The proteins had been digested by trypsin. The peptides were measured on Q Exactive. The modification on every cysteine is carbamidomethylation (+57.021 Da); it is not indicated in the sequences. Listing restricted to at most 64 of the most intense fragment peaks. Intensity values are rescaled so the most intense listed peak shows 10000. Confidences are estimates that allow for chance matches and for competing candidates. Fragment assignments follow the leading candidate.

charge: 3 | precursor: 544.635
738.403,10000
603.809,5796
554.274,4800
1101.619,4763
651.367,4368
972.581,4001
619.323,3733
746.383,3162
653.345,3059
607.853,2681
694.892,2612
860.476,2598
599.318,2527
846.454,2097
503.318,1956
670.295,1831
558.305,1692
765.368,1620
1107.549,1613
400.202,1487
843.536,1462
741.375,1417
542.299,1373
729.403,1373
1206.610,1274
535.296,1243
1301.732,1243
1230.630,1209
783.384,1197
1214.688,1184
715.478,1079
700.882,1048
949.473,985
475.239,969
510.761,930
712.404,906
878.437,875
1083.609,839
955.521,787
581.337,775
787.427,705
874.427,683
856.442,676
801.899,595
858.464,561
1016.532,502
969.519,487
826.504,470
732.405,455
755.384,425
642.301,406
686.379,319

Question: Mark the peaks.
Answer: y4 at 503.32, y6 at 715.48, y7 at 843.54, y8 at 972.58, y9 at 1101.62, y10 at 1214.69, y10++ at 607.85, y11 at 1301.73, y11++ at 651.37, y12++ at 694.89, y13++ at 738.40, y7-NH3 at 826.50, y9-H2O at 1083.61, y9-H2O++ at 542.30, y12-NH3++ at 686.38, y13-H2O++ at 729.40, b7-H2O at 642.30

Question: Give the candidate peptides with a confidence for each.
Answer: GVSSSLEEQLVKEVK (near certain, 99%)

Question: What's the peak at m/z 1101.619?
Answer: The signal at m/z 1101.619 corresponds to y9, namely the last 9 residues (EEQLVKEVK), charge 1+.

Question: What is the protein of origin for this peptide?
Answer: At5g45170 (At5g45170, Q6NMA9), residues 246 to 260 (shared; other genes: 3).